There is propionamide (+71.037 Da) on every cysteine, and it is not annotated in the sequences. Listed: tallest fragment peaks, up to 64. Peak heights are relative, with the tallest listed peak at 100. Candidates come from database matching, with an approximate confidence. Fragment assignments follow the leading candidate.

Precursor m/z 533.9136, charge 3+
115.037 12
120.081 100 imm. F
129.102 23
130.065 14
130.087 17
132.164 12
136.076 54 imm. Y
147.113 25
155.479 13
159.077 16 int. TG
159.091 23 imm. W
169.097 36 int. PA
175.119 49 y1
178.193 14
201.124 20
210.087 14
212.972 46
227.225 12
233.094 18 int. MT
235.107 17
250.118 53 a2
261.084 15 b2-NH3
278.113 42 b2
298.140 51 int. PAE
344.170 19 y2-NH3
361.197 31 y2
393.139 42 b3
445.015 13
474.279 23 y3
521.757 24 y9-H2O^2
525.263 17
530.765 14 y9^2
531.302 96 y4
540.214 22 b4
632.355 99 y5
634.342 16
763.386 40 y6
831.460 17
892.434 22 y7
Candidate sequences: {"NYDFPAEMTGLWR": "confident"}
Mods: none | Chemical formula: C73H102N18O21S | Error: +0.1 ppm | Explained intensity: 75% | Bonds covered: 10 of 12 | Taxon: Bos taurus | Observed mass: 1598.719 Da | Residues whose order the peaks leave open: N1-Y2, P5-A6

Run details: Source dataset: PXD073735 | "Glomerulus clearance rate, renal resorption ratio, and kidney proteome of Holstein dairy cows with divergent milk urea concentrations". The sample was sourced from Bos taurus. Sample details: strain: German Holstein; material: kidney cortex and medulla; medium: total mixed ration, 15% crude protein. Digestion protease: trypsin. The data come from Q Exactive HF.